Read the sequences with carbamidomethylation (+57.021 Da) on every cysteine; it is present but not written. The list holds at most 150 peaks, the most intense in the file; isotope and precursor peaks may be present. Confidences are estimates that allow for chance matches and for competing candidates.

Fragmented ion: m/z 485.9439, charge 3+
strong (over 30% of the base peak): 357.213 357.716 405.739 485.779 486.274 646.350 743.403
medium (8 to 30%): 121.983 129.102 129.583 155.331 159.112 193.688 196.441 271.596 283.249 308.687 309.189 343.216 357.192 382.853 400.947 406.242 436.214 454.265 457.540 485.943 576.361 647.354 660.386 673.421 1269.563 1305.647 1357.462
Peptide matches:
1) HKRPPPPPISSSR [strong]
Modified residues: none; Formula: C64H106N22O17; Precursor error: -0.5 ppm; Bond coverage: 5 of 12; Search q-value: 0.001; Precursor neutral mass: 1454.810 Da
What each peak is: 646.350 y6, 357.213 b6++, 743.403 y7, 405.739 b7++, 357.716 b6++ iso1, 454.265 b8++, 308.687 b5++, 406.242 b7++ iso1, 485.943 p+++, 309.189 b5++ iso1, 436.214 y4, 647.354 y6 iso1

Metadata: Proteins were subjected to digestion with trypsin. Analysis was carried out on Orbitrap Fusion.